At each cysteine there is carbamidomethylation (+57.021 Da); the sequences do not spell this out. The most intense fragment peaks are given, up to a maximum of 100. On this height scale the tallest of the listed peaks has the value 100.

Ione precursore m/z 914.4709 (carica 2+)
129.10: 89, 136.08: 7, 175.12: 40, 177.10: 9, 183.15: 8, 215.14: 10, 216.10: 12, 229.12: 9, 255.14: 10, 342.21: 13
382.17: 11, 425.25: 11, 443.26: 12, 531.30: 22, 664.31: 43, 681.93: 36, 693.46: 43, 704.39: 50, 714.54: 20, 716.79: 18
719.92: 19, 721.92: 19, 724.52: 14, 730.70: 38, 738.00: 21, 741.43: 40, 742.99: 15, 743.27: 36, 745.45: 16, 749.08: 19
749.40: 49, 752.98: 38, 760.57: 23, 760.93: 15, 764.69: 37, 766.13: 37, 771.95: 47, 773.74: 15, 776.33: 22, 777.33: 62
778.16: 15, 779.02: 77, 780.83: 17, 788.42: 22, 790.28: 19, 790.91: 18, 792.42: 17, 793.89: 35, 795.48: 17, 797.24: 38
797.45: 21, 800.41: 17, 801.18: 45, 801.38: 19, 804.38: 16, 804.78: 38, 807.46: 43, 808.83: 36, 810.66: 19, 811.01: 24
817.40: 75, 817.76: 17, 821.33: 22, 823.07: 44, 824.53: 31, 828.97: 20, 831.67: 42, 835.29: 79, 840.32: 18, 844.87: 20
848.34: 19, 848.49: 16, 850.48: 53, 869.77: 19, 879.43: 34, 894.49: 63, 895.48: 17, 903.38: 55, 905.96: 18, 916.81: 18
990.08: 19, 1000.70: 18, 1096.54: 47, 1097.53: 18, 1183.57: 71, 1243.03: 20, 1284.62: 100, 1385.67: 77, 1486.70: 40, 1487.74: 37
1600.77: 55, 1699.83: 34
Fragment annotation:
* 175.12 = y1
* 531.30 = y4
* 807.46 = y6
* 894.49 = y7
* 1096.54 = y9
* 1183.57 = y10
* 1284.62 = y11
* 1385.67 = y12
* 1486.70 = y13
* 1600.77 = y14
* 1699.83 = y15
* 342.21 = b3
* 443.26 = b4
* 425.25 = b4-H2O
* 905.96 = precursor-NH3(2+)
* 136.08 = immonium Y
Candidate peptides:
- KVNTTTSSDSYIGLWR (99%)
Molecular formula: C80H126N22O27; Backbone bonds with an ion: 11 of 15; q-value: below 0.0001; Protein's organism: Homo sapiens; Order not shown by the fragments: S8-D9, Y11-I12, G13-W15

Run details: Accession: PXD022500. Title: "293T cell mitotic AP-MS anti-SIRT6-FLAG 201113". Biological source: Homo sapiens. The sample: strain: HEK293T; material: cells; treatment: paclitaxel (mitotic arrest); time: mitosis; medium: DMEM with 10% fetal bovine serum; extract: anti-FLAG immunoprecipitation, in-gel digest. The digesting enzyme was trypsin. Measured on Q Exactive HF (HCD).